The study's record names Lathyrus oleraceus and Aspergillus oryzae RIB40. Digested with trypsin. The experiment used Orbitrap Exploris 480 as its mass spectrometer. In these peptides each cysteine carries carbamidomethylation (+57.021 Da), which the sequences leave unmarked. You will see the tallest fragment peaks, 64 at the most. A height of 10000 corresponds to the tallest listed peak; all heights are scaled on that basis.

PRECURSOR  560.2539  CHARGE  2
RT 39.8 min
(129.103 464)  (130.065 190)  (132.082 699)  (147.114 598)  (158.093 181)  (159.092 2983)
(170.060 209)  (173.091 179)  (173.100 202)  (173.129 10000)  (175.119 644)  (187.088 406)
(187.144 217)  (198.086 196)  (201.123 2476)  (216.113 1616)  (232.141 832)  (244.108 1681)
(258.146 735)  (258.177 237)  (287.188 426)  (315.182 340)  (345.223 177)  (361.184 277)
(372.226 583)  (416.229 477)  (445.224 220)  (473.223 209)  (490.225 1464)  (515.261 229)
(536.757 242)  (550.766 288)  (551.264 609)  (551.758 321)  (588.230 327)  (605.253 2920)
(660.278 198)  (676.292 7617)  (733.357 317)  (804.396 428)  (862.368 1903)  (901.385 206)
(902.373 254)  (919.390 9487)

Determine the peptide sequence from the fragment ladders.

With m/z 560.2539 and charge 2+, the precursor has a neutral mass of 1118.493 Da.

The y ladder begins at 19.018 (water plus a proton) and is read from the C-terminus:
y1 175.119: +156.101 = R
y2 232.141: +57.022 = G
y3 361.184: +129.043 = E
y4 490.225: +129.041 = E
y5 605.253: +115.028 = D
y6 676.292: +71.039 = A
y7 862.368: +186.076 = W
y8 919.390: +57.022 = G
Step from the last y ion to MH+: 200.11 = a gap that may be L/I + S, or T + V (this step gives no order)

b series, read from the N-terminus, starting from a proton (1.007):
b2 201.123: +200.116 = a gap that may be L/I + S, or T + V (this step gives no order)
b3 258.146: +57.023 = G
b5 515.261: +257.115 = a gap that may be A + W, or E + Q (this step gives no order)

That gives <gap 200.116>GWADEEGR; these steps do not settle the rest.

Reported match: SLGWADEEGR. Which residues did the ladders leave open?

SL weighs 200.116, for the gap of 200.116.
Total: 1118.499 Da calculated, 1118.493 Da from the precursor.

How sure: 99%
Ion assignments: 175.119 -> y1 | 232.141 -> y2 | 361.184 -> y3 | 490.225 -> y4 | 605.253 -> y5 | 676.292 -> y6 | 862.368 -> y7 | 919.390 -> y8 | 201.123 -> b2 | 258.146 -> b3 | 515.261 -> b5 | 158.093 -> y1-NH3 | 588.230 -> y5-NH3 | 901.385 -> y8-H2O | 902.373 -> y8-NH3 | 173.129 -> a2 | 216.113 -> int(GW-CO) | 244.108 -> int(GW) | 159.092 -> immonium W